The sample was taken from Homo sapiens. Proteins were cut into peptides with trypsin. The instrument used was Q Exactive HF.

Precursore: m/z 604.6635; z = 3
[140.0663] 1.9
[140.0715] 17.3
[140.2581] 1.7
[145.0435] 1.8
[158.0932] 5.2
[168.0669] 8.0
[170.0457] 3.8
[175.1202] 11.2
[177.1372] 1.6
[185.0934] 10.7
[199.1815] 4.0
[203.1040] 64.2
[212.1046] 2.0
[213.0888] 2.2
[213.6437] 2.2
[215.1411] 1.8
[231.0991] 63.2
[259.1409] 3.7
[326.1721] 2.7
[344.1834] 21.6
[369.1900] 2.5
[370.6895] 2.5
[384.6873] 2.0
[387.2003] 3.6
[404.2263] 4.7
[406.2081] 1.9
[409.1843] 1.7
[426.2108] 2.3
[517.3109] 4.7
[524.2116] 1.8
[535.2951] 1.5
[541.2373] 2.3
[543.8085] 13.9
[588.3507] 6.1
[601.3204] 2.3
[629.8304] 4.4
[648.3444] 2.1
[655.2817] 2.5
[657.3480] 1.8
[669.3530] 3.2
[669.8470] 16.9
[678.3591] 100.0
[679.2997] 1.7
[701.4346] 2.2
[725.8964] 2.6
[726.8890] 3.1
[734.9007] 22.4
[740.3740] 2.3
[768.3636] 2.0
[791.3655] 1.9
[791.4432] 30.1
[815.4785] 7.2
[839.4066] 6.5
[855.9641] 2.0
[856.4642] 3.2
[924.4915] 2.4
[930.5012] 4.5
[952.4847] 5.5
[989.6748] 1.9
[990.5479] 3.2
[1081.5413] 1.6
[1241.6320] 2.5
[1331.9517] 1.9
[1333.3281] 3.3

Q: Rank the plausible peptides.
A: TELLPGDRDNLAIQTR (0.99)

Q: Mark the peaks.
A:
158.0932: y1-NH3+
175.1202: y1+
203.1040: a2+
213.0888: b2-H2O+
231.0991: b2+
259.1409: y2-NH3+
326.1721: b3-H2O+
344.1834: b3+
387.2003: y3-NH3+
404.2263: y3+
426.2108: internal PGDR
517.3109: y4+
535.2951: y9-NH3++
541.2373: internal PGDRD
543.8085: y9++
588.3507: y5+
601.3204: y10++
629.8304: y11++
655.2817: internal PGDRDN
669.3530: y12-H2O++
669.8470: y12-NH3++
678.3591: y12++
701.4346: y6+
725.8964: y13-H2O++
734.9007: y13++
791.4432: y14++
815.4785: y7+
855.9641: y15++
856.4642: y15++ isotope
930.5012: y8+
1241.6320: y11-NH3+

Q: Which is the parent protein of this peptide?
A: Insulin-like growth factor-binding protein 7 (IGFBP7, Q16270), residues 206 to 221.

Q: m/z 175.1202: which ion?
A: Assignment for m/z 175.1202: y1+, i.e. the last residue (R), charge 1+.

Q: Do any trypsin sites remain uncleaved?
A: missed=1; after R8.

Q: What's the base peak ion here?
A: Ion: y12++. m/z: 678.3591. Corresponds to the last 12 residues (PGDRDNLAIQTR), charge 2+.